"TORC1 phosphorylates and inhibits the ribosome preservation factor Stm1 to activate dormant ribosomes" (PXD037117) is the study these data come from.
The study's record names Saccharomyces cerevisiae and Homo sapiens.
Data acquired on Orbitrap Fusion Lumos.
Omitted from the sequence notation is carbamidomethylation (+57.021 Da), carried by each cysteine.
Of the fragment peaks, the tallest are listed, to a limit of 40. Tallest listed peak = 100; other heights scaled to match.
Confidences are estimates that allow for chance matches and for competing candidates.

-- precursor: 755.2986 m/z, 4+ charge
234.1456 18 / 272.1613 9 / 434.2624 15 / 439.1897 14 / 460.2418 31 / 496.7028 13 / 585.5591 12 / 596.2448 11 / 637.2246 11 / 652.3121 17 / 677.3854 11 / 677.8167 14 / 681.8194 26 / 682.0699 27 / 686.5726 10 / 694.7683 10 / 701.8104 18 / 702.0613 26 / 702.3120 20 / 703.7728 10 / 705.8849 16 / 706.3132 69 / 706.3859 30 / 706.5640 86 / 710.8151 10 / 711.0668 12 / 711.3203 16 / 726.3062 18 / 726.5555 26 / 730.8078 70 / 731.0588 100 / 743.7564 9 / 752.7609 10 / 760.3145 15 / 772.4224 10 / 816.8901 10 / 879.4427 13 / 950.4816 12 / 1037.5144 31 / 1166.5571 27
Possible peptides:
* RQRGS[Phospho]ET[Phospho]DT[Phospho]DSEIHESASDKDSLSK, more likely than not
* RQRGS[Phospho]ET[Phospho]DTDS[Phospho]EIHESASDKDSLSK, less likely
Same sequence; the site is what is uncertain.
Neutral mass: 3017.165 Da
Ion assignments (best match):
m/z 234.1456: y2
m/z 434.2624: y4
m/z 677.3854: y6
m/z 879.4427: y8
m/z 950.4816: y9
m/z 1037.5144: y10
m/z 1166.5571: y11
m/z 652.3121: y12²⁺
m/z 816.8901: y15²⁺
m/z 439.1897: b7-H3PO4²⁺
m/z 496.7028: b8-H3PO4²⁺
m/z 752.7609: b12-H3PO4²⁺
m/z 730.8078: p-H3PO4⁴⁺
m/z 731.0588: p-H3PO4⁴⁺ 13C